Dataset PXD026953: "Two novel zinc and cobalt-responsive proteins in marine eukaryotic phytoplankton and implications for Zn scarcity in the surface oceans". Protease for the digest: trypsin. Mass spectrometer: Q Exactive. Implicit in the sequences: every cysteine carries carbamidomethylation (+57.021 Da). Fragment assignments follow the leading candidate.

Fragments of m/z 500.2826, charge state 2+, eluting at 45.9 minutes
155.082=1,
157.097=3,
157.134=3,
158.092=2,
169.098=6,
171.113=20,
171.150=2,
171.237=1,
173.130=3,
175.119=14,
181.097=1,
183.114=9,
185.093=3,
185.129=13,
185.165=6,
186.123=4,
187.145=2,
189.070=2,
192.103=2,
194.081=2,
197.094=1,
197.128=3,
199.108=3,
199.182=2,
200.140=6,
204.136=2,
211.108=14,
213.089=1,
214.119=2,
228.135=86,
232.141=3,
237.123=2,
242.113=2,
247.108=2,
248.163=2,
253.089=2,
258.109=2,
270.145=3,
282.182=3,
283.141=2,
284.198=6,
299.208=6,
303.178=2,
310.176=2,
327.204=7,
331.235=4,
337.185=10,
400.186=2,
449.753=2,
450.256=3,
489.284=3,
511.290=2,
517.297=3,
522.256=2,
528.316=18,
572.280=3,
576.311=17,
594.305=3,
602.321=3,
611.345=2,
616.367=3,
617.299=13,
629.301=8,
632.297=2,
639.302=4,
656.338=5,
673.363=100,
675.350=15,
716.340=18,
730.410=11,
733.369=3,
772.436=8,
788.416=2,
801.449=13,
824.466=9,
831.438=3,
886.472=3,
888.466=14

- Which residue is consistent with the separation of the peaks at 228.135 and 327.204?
  The interval measures 99.069 and matches valine (V), residue mass 99.068.

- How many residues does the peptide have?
  Length: 10 residues.

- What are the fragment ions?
  y1 = 175.119, y5 = 489.284, y6 = 576.311, y7 = 673.363, y7^2+ = 337.185, y8 = 772.436, y9 = 886.472, b2 = 228.135, b3 = 327.204, b5 = 511.290, y1-NH3 = 158.092, y7-NH3 = 656.338, b2-NH3 = 211.108, b3-NH3 = 310.176, a2 = 200.140, a3 = 299.208, internal-PS-CO = 157.097, internal-PS = 185.093, internal-NV-CO = 186.123, internal-VP = 197.128, internal-NV = 214.119, internal-PSG = 242.113, internal-PSGAS = 400.186

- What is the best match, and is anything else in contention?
  LNVPSGASVR 99%

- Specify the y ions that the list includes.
  y1, y5, y6, y7, y8 and y9.

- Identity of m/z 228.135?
  m/z 228.135, ion b2, the first 2 residues (LN), charge 1+.

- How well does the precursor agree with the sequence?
  The calculated m/z equals 500.2827; accordingly, the error equals -0.2 ppm.

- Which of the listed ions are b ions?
  b2, b3 and b5.